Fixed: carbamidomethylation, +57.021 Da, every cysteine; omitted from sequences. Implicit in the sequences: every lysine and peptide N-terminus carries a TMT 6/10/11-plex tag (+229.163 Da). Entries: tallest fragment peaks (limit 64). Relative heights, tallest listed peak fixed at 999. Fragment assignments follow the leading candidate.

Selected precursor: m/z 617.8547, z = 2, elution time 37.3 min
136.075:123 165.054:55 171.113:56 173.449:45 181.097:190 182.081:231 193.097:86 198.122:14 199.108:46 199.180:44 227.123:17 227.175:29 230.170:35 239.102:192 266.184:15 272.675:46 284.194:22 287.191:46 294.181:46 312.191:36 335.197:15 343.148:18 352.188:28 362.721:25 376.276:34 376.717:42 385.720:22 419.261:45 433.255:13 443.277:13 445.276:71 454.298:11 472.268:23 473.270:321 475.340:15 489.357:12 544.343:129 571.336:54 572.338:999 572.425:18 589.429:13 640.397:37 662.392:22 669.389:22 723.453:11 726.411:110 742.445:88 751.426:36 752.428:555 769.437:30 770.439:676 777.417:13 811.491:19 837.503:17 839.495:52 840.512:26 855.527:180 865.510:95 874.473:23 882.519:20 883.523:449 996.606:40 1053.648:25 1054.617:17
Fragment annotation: y1 +Y at 182.081 | y2 +G at 239.102 | y3 +L at 352.188 | b1 +G at 287.191 | b2 +W at 473.270 | b3 +V at 572.338 | b4 +P at 669.389 | b5 +T at 770.439 | b6 +L at 883.523 | b7 +L at 996.606 | b5-18 at 752.428 | b6-18 at 865.510 | a2 at 445.276 | a3 at 544.343 | a5 at 742.445 | a6 at 855.527 | int(LG) at 171.113 | int(PT-18) at 181.097 | int(PT) at 199.108 | int(LL-28) at 199.180 | int(LL) at 227.175 | int(LLG) at 284.194 | int(PTL-18) at 294.181 | int(PTL) at 312.191 | imm Y at 136.075 | cleaved tag at 230.170
Sequence: GWVPTLLGY [0.99]
PTMs: only the fixed ones | Formula: C58[13C]4H92N11[15N]O14 | Monoisotopic mass: 1233.6960 Da | Error: -1.0 ppm | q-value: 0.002 | Source protein: Mitochondrial phosphate carrier protein 3, mitochondrial (MPT3, Q9FMU6) | Residues: 135-143 | Cleavage: one end was not made by the enzyme

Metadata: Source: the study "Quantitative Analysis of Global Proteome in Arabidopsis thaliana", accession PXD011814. Sample organism: Arabidopsis thaliana. The digest was prepared with trypsin. For these measurements the instrument was Q Exactive and fragmentation was done by HCD.